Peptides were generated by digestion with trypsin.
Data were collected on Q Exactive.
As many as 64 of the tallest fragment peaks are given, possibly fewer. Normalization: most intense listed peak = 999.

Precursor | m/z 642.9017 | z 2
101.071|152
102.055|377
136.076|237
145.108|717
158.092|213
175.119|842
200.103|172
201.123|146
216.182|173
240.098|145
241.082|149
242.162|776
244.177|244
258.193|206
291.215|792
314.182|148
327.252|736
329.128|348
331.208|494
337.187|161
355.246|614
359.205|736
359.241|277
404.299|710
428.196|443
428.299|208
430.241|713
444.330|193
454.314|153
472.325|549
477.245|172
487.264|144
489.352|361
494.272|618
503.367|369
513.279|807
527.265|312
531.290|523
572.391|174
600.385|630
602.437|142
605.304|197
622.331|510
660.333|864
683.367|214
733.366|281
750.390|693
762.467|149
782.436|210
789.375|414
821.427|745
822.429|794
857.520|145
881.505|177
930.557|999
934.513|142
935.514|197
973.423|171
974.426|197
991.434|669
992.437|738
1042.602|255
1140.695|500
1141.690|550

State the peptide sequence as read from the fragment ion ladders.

A neutral mass of 1283.789 Da follows from the precursor at m/z 642.9017 with charge 2+.

y ladder, read from the C-terminal end, beginning with water plus a proton (19.018):
y1 291.215: +272.197 = K(+144.10)
y2 404.299: +113.084 = L/I
y3 503.367: +99.068 = V
y4 602.437: +99.070 = V
y5 762.467: +160.030 = C(+57.02)
y7 930.557: +168.090 = tentatively A + P, order unknown
MH+ minus the last y ion: 354.24 = tentatively L/I + P, after taking off the terminal +144.10, order unknown

b ladder, starting at 1.007 for a proton, read from the N-terminus:
b1 242.162: +241.155 = P with the terminal +144.10
b2 355.246: +113.084 = L/I
b? 683.367: +328.121 = a gap that this step does not resolve
b? 782.436: +99.069 = V
b? 881.505: +99.069 = V
Going from the last b ion to the whole peptide (MH+ minus water): 385.28 = tentatively K(+144.10) + L/I, order unknown

Sequence with mass gaps: (+144.10)-PL<168.090>C(+57.02)VVLK(+144.10). Any L could be I.

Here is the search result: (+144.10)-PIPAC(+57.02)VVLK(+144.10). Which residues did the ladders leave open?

Gap 168.090 -> PA (168.090)
Peptide mass: 1283.788 Da (calculated).

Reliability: 99%
Matched peaks: 291.215 -> y1, 404.299 -> y2, 503.367 -> y3, 602.437 -> y4, 762.467 -> y5, 930.557 -> y7, 242.162 -> b1, 355.246 -> b2, 683.367 -> b5, 782.436 -> b6, 881.505 -> b7, 327.252 -> a2, 329.128 -> internal-PAC(+57.02), 428.196 -> internal-PAC(+57.02)V, 527.265 -> internal-PAC(+57.02)VV, 145.108 -> tag ion